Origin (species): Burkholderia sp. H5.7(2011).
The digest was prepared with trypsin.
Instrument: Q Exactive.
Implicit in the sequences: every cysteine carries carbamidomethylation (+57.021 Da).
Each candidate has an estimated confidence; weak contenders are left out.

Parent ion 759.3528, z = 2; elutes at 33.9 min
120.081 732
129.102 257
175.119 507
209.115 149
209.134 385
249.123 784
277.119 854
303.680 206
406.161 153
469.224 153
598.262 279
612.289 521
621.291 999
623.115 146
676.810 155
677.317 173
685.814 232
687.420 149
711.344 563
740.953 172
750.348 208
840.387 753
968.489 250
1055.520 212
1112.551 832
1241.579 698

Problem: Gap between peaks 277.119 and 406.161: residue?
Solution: The gap amounts to 129.042; the matching residue is glutamate (E) at residue mass 129.043.

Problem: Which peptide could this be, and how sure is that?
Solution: FEEGSKELEYMR 0.99

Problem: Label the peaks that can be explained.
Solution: 175.12 is y1 | 469.22 is y3 | 598.26 is y4 | 711.34 is y5 | 840.39 is y6 | 968.49 is y7 | 1055.52 is y8 | 1112.55 is y9 | 1241.58 is y10 | 621.29 is y10++ | 685.81 is y11++ | 277.12 is b2 | 406.16 is b3 | 612.29 is y10-H2O++ | 676.81 is y11-H2O++ | 249.12 is a2 | 750.35 is parent-H2O++ | 120.08 is immonium F | 677.32 is y11-H2O++ iso1

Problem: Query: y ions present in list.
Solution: y1, y3, y4, y5, y6, y7, y8, y9, y10 and y11.